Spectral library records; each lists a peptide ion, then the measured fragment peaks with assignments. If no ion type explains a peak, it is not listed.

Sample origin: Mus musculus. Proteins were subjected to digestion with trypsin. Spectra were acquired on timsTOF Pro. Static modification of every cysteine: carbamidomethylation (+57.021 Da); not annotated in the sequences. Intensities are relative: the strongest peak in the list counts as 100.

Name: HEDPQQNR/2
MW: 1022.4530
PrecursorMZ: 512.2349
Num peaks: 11
364.124 3 b3-H2O
382.141 4 b3
417.216 1 y3
503.226 2 prec-H2O 2+
545.281 1 y4
607.246 2 b5
625.305 4 y5-NH3
642.332 43 y5
757.361 17 y6
886.404 19 y7
1023.464 100 prec
Probability correct: 99%

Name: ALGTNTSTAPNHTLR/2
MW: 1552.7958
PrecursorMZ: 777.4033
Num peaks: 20
389.250 1 y3
526.306 2 y4
530.291 1 a6
540.281 1 b6-H2O
541.262 2 b6-NH3
558.286 2 b6
606.309 3 y11 2+
628.289 2 b7-NH3
728.353 1 b8-H2O
737.403 20 y6
799.396 3 b9-H2O
808.441 10 y7
909.488 7 y8
996.521 11 y9
1097.574 5 y10
1211.608 4 y11
1312.654 4 y12
1369.675 18 y13
1482.766 5 y14
1553.802 100 prec
Probability correct: 99%

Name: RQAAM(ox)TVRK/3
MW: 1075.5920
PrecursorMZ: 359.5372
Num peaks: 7
285.167 21 b2
352.194 16 y6-H2O 2+
356.206 8 b3
402.280 20 y3
427.243 13 b4
503.328 100 y4
586.371 31 y5-CH4SO
Probability correct: 98%

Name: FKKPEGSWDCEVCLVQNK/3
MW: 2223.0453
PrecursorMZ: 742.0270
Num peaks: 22
389.213 2 y3
488.280 2 y4
538.261 2 b9 2+
601.366 3 y5
630.358 1 b5
744.366 4 y6-NH3
761.397 8 y6
860.466 5 y7
918.431 1 b15 2+
974.946 2 y16 2+
989.499 1 y8
1075.531 1 b9
1235.573 2 b10
1364.584 9 b11
1463.667 8 b12
1623.687 3 b13
1736.778 5 b14
1820.789 3 y15
1930.913 3 y16-H2O
1963.920 2 b16
2076.945 1 y17
2224.052 100 prec
Probability correct: 99%